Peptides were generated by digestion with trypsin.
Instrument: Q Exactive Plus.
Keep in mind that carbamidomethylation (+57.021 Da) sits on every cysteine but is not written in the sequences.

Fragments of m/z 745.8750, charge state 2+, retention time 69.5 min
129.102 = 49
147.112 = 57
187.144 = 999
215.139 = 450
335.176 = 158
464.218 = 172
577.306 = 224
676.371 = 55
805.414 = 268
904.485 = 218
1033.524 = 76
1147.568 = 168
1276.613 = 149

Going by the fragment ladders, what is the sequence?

The precursor appears at m/z 745.8750 with charge 2+; its neutral mass is 1489.735 Da.

y series | from C-terminus | start H2O + H+ (19.018):
y1 147.112: +128.094 = K
y3 335.176: +188.064 = a mass that would fit G + M, or S + T
y4 464.218: +129.042 = E
y5 577.306: +113.088 = L/I
y6 676.371: +99.065 = V
y7 805.414: +129.043 = E
y8 904.485: +99.071 = V
y9 1033.524: +129.039 = E
y10 1147.568: +114.044 = N
y11 1276.613: +129.045 = E
From the last y ion up to MH+: 214.13 = a mass that would fit L/I + T

These singly charged ions give only part of the sequence: <214.13>ENEVEVLE<188.064>K. Any L could be I.

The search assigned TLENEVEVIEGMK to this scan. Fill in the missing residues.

TL accounts for the 214.13 gap (calc. 214.132).
GM accounts for the 188.064 gap (calc. 188.062).
Its calculated mass is 1489.733 Da, and the precursor gives 1489.735.

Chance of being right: 99%
Peak annotations: 147.11 y_1+ | 335.18 y_3+ | 464.22 y_4+ | 577.31 y_5+ | 676.37 y_6+ | 805.41 y_7+ | 904.49 y_8+ | 1033.52 y_9+ | 1147.57 y_10+ | 1276.61 y_11+ | 215.14 b_2+ | 129.10 y_1-H2O+ | 187.14 a_2+